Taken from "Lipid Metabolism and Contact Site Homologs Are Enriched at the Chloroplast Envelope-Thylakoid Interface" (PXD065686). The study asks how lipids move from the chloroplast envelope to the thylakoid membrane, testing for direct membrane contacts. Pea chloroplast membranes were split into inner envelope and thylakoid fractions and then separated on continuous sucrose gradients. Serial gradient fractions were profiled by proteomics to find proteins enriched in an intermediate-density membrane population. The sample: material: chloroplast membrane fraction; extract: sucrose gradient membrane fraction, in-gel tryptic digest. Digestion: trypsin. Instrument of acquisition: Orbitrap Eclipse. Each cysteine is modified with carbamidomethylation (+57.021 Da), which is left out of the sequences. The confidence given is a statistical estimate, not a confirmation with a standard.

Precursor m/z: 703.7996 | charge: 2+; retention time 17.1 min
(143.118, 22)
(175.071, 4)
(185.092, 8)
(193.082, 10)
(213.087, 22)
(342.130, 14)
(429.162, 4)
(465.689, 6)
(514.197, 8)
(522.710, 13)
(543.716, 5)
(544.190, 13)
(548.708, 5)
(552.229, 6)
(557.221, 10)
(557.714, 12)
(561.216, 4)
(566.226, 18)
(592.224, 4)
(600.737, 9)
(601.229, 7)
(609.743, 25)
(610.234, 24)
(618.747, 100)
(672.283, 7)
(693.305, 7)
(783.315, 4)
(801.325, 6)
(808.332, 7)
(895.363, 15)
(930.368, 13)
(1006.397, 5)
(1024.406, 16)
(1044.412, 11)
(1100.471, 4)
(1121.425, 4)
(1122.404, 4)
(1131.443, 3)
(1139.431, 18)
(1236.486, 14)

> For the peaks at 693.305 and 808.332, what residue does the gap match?
Measured gap 115.027 versus residue mass 115.027: a match to aspartate (D).

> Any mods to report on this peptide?
No modifications to list.

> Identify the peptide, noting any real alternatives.
GLPDESDKEENSS (99%)

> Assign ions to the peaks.
a2 = 143.118; y2-H2O = 175.071; internal PD-CO = 185.092; y2 = 193.082; internal PD = 213.087; internal PDE = 342.130; internal PDES = 429.162; internal PDESD = 544.190; y10-H2O++ = 561.216; y11-H2O++ = 609.743; y11-NH3++ = 610.234; y11++ = 618.747; internal PDESDK = 672.283; y6 = 693.305; y7 = 808.332; y8 = 895.363; y9-H2O = 1006.397; y9 = 1024.406; b10 = 1100.471; y10-H2O = 1121.425; y10-NH3 = 1122.404; y10 = 1139.431; y11 = 1236.486

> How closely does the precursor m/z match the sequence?
Calculation gives m/z 703.7995, hence an error of +0.1 ppm.